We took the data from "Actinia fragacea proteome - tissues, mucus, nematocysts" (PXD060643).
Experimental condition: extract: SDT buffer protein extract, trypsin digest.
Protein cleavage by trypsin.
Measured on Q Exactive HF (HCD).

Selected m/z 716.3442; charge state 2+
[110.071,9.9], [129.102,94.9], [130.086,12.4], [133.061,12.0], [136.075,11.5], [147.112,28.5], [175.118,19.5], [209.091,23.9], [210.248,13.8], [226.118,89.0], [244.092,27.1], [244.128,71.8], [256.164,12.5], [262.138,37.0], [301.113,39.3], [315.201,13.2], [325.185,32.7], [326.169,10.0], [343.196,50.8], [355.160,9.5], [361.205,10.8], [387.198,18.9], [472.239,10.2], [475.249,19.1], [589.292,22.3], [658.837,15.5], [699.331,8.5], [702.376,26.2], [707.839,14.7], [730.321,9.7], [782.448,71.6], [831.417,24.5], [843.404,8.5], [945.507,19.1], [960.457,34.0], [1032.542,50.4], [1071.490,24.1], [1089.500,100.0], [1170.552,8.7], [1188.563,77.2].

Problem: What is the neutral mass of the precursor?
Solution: 1430.674 Da. Working: subtract the proton mass 1.00728 from the m/z, then multiply by 2.

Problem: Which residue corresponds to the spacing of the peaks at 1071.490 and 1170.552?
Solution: The spacing comes out at 99.062. That corresponds to valine (V), residue mass 99.068.

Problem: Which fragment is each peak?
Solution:
y1 147.112
y2 262.138
y3 361.205
y4 475.249
y5 589.292
y6 702.376
y7 831.417
y8 960.457
y9 1089.500
y10 1188.563
y11++ 658.837
b2 244.128
b3 343.196
b4 472.239
b6 730.321
b7 843.404
b9 1071.490
b10 1170.552
y1-H2O 129.102
y1-NH3 130.086
b2-H2O 226.118
b3-H2O 325.185
b3-NH3 326.169
a3 315.201
parent-NH3++ 707.839

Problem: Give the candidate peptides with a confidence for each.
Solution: DKVEEELNNVDK
Confidence: probable